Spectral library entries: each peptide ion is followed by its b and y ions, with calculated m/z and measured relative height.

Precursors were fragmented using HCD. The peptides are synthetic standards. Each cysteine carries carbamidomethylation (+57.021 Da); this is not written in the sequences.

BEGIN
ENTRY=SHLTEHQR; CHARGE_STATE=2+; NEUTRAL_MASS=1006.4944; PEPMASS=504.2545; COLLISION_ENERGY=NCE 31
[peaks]
(175.119) 100 = y1, (225.098) 980 = b2
(303.178) 40 = y2, (338.182) 240 = b3
(392.209) 30 = y6 2+, (439.230) 20 = b4
(440.236) 140 = y3, (460.738) 220 = y7 2+
(568.273) 10 = b5, (569.279) 140 = y4
(670.327) 690 = y5, (783.411) 1000 = y6
END

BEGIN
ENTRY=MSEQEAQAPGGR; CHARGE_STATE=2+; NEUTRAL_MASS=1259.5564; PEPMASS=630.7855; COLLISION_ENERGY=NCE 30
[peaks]
(175.119) 30 = y1, (219.080) 110 = b2
(232.140) 20 = y2, (289.162) 50 = y3
(348.122) 80 = b3, (386.215) 1000 = y4
(457.252) 610 = y5, (476.181) 90 = b4
(521.749) 10 = y10 2+, (565.265) 20 = y11 2+
(585.310) 420 = y6, (605.224) 90 = b5
(656.347) 730 = y7, (676.261) 60 = b6
(785.390) 570 = y8, (804.319) 40 = b7
(875.356) 50 = b8, (913.449) 310 = y9
(1042.491) 130 = y10, (1129.523) 120 = y11
END

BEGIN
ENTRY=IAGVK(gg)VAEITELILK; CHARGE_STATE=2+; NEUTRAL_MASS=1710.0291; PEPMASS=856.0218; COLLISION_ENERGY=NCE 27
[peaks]
(147.113) 60 = y1, (185.128) 50 = b2
(242.150) 140 = b3, (260.197) 180 = y2
(341.218) 150 = b4, (373.281) 110 = y3
(486.365) 50 = y4, (498.298) 100 = b9 2+
(583.356) 350 = b5, (613.343) 40 = b11 2+
(615.408) 50 = y5, (669.885) 80 = b12 2+
(682.425) 390 = b6, (685.916) 480 = y11 2+
(716.455) 190 = y6, (726.427) 60 = b13 2+
(735.451) 170 = y12 2+, (753.462) 120 = b7
(763.961) 650 = y13 2+, (799.480) 530 = y14 2+
(829.539) 140 = y7, (882.504) 80 = b8
(958.582) 240 = y8, (995.588) 100 = b9
(1029.619) 1000 = y9, (1128.688) 740 = y10
(1225.679) 60 = b11, (1338.763) 100 = b12
(1370.825) 450 = y11, (1451.847) 80 = b13
(1564.931) 40 = b14
END

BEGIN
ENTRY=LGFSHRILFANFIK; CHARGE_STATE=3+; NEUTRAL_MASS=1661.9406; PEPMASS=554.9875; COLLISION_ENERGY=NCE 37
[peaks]
(147.113) 1000 = y1, (171.113) 280 = b2
(260.197) 420 = y2, (261.158) 110 = y4 2+
(318.181) 40 = b3, (349.690) 180 = b6 2+
(405.213) 30 = b4, (406.232) 160 = b7 2+
(407.265) 110 = y3, (462.774) 160 = b8 2+
(521.308) 60 = y4, (536.309) 230 = b9 2+
(561.345) 40 = y9 2+, (571.827) 220 = b10 2+
(592.345) 120 = y5, (628.849) 420 = b11 2+
(629.875) 150 = y10 2+, (673.391) 240 = y11 2+
(698.373) 260 = b6, (702.383) 40 = b12 2+
(739.414) 210 = y6, (746.925) 140 = y12 2+
(775.436) 450 = y13 2+, (811.457) 170 = b7
(852.498) 140 = y7, (924.541) 60 = b8
(1142.647) 60 = b10, (1256.690) 110 = b11
END

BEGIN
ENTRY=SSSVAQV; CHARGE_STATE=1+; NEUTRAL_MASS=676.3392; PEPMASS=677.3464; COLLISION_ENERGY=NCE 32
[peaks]
(118.086) 40 = y1, (175.071) 220 = b2
(246.145) 1000 = y2, (262.103) 380 = b3
(317.182) 780 = y3, (361.172) 700 = b4
(432.209) 760 = b5, (503.282) 60 = y5
(560.267) 240 = b6
END

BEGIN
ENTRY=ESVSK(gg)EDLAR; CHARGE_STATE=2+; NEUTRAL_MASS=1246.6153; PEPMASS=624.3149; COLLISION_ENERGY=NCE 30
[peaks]
(175.119) 130 = y1, (217.082) 160 = b2
(246.156) 160 = y2, (316.150) 40 = b3
(359.240) 210 = y3, (423.227) 140 = y6 2+
(466.743) 530 = y7 2+, (474.267) 290 = y4
(516.278) 260 = y8 2+, (559.794) 120 = y9 2+
(603.310) 710 = y5, (645.320) 20 = b5
(845.448) 340 = y6, (932.480) 1000 = y7
(1031.548) 170 = y8, (1118.580) 30 = y9
END

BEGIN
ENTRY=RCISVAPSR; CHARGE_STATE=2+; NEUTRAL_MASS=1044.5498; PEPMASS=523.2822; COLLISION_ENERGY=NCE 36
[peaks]
(175.119) 690 = y1, (259.131) 10 = b4 2+
(262.151) 20 = y2, (317.139) 50 = b2
(344.184) 20 = b6 2+, (359.204) 160 = y3
(430.241) 150 = y4, (517.255) 90 = b4
(529.309) 90 = y5, (616.341) 680 = y6
(687.361) 1000 = b6, (729.425) 400 = y7
(871.445) 230 = b8, (889.456) 660 = y8
END

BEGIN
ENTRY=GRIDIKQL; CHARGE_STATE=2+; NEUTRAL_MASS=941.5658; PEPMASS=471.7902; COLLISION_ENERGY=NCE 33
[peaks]
(132.102) 50 = y1, (214.130) 50 = b2
(260.160) 70 = y2, (327.214) 20 = b3
(342.214) 20 = b6 2+, (388.255) 40 = y3
(406.243) 360 = b7 2+, (442.241) 1000 = b4
(501.340) 10 = y4, (555.325) 360 = b5
(683.420) 660 = b6, (811.478) 10 = b7
END

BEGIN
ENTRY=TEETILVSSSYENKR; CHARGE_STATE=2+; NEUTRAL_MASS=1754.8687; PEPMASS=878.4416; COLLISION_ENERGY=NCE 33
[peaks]
(175.119) 130 = y1, (231.098) 350 = b2
(303.214) 30 = y2, (360.140) 210 = b3
(417.257) 70 = y3, (461.188) 260 = b4
(485.733) 10 = y8 2+, (535.267) 20 = y9 2+
(574.272) 130 = b5, (591.809) 20 = y10 2+
(648.351) 30 = y11 2+, (687.356) 70 = b6
(698.875) 40 = y12 2+, (709.363) 40 = y5
(763.396) 30 = y13 2+, (796.395) 120 = y6
(883.427) 240 = y7, (970.459) 1000 = y8
(1069.527) 720 = y9, (1182.611) 840 = y10
(1295.695) 170 = y11, (1396.743) 100 = y12
(1525.786) 40 = y13
END

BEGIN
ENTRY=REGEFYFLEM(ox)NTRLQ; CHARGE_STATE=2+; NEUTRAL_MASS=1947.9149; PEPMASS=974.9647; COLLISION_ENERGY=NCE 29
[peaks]
(472.215) 400 = b4, (845.388) 600 = b13 2+
(901.930) 400 = b14 2+, (907.430) 1000 = y7
(1042.499) 200 = b8, (1171.542) 600 = b9
END

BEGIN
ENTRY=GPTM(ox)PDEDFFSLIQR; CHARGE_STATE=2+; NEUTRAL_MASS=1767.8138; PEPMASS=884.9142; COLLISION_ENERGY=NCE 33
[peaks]
(155.081) 80 = b2, (175.119) 70 = y1
(256.129) 250 = b3, (303.178) 70 = y2
(403.165) 180 = b4, (416.262) 70 = y3
(529.346) 50 = y4, (616.378) 110 = y5
(683.836) 80 = y11 2+, (757.353) 40 = y12 2+
(763.446) 100 = y6, (856.403) 10 = y14 2+
(910.515) 200 = y7, (1025.542) 130 = y8
(1154.584) 150 = y9, (1269.611) 80 = y10
(1366.664) 1000 = y11, (1513.699) 20 = y12
(1614.747) 30 = y13
END

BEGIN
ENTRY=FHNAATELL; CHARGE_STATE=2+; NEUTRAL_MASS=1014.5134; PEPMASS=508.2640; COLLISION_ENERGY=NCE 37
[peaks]
(132.102) 1000 = y1, (245.186) 290 = y2
(285.135) 980 = b2, (399.178) 610 = b3
(470.215) 480 = b4, (541.252) 460 = b5
(642.299) 210 = b6, (771.342) 370 = b7
END

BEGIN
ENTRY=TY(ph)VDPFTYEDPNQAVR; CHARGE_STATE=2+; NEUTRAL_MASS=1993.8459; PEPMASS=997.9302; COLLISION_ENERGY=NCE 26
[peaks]
(175.119) 130 = y1, (274.187) 30 = y2
(345.085) 790 = b2, (345.224) 120 = y3
(444.153) 420 = b3, (473.283) 30 = y4
(559.180) 1000 = b4, (656.233) 60 = b5
(684.379) 820 = y6, (718.844) 450 = y12 2+
(776.357) 130 = y13 2+, (799.406) 390 = y7
(803.301) 200 = b6, (825.892) 20 = y14 2+
(904.349) 240 = b7, (928.448) 420 = y8
(1067.412) 170 = b8, (1091.512) 730 = y9
(1192.559) 520 = y10, (1196.455) 110 = b9
(1311.482) 130 = b10, (1339.628) 130 = y11
(1436.680) 970 = y12, (1551.707) 280 = y13
(1650.776) 110 = y14
END